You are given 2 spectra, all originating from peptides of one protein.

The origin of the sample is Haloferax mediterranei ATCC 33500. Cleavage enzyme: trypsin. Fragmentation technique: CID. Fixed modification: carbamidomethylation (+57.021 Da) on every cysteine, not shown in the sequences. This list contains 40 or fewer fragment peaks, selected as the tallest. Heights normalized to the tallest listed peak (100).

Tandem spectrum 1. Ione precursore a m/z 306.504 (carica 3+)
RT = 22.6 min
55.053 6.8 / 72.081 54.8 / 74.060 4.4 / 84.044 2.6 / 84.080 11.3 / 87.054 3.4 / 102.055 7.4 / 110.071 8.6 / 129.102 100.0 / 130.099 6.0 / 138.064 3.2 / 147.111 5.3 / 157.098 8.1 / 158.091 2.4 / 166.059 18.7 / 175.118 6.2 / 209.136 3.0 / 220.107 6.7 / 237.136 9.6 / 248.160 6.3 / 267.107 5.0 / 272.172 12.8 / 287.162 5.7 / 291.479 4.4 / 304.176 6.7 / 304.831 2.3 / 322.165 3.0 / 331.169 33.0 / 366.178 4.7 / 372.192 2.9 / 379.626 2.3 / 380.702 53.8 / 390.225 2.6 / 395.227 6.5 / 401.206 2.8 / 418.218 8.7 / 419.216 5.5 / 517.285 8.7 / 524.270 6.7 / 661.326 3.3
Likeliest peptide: RFNVEPR - 0.90
Fragment matches: [(72.081, "immonium V"), (84.044, "immonium E-H2O"), (87.054, "immonium N"), (102.055, "immonium E"), (158.091, "y1-NH3"), (175.118, "y1"), (272.172, "y2"), (304.176, "b2"), (372.192, "b6^2+"), (390.225, "a3"), (418.218, "b3"), (517.285, "b4")]

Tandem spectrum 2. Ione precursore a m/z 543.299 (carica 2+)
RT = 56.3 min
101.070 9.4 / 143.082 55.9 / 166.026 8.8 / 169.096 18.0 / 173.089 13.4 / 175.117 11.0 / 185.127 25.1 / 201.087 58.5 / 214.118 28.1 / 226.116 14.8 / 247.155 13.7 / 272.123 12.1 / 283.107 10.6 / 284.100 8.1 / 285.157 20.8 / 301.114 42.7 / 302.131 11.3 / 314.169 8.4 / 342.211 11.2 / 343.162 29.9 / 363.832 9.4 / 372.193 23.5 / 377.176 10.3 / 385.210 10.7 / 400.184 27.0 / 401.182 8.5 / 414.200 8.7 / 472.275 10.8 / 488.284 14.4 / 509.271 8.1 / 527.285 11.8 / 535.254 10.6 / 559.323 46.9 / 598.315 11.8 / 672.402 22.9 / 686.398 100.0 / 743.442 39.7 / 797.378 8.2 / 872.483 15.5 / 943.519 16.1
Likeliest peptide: AAAEALAELAR - 0.99
Fragment matches: [(143.082, "b2"), (175.117, "y1"), (185.127, "internal AL"), (201.087, "internal AE"), (214.118, "b3"), (272.123, "internal AAE"), (314.169, "internal EAL"), (342.211, "y3-NH3"), (343.162, "b4"), (385.210, "internal AEAL"), (414.200, "b5"), (488.284, "y4"), (509.271, "b6-H2O"), (527.285, "b6"), (559.323, "y5"), (598.315, "b7"), (672.402, "y6"), (743.442, "y7"), (872.483, "y8"), (943.519, "y9")]

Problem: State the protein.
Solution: Bifunctional malic enzyme oxidoreductase/phosphotransacetylase (mdh, I3R7B9).

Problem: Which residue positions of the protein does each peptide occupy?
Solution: AAAEALAELAR (346-356), RFNVEPR (616-622).

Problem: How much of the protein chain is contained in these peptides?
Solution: The sequence coverage is 18 of 751 residues, equal to 2%.